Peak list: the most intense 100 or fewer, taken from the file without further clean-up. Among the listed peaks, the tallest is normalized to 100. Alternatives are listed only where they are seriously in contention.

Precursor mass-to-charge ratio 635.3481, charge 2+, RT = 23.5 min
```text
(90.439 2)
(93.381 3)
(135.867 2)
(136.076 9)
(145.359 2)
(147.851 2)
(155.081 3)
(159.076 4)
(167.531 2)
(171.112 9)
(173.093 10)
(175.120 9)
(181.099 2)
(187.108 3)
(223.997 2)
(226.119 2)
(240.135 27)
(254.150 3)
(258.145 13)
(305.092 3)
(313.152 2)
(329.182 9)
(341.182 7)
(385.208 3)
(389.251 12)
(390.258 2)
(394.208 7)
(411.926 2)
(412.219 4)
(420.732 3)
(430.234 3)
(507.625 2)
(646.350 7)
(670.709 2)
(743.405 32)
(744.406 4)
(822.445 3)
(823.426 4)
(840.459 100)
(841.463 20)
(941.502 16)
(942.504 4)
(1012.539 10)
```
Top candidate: ASVATPPAADITR
Reliability: 99%
Alternatives: nothing close
Elemental formula: C54H92N16O19; Monoisotopic mass: 1268.6725 Da; Error: +7.2 ppm; Matched intensity: 84%; Backbone bonds with an ion: 8 of 12
Fragment ions: 155.08 (AT-H2O internal), 159.08 (b2), 171.11 (VA internal), 173.09 (AT internal), 175.12 (y1), 187.11 (SV internal), 240.14 (b3-H2O), 258.15 (b3), 329.18 (b4), 389.25 (y3), 412.22 (b5-H2O), 420.73 (y8 2+), 430.23 (b5), 646.35 (y6), 743.41 (y7), 744.41 (y7 13C), 822.45 (y8-H2O), 823.43 (y8-NH3), 840.46 (y8), 841.46 (y8 13C), 941.50 (y9), 942.50 (y9 13C), 1012.54 (y10)

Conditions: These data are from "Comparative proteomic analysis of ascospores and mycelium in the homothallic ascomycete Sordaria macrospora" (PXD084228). In terms of species, the sample is from Sordaria macrospora. Experimental condition: genotype: wild type; medium: SWG medium. The protease used was trypsin. Data were collected with HCD fragmentation on Q Exactive HF.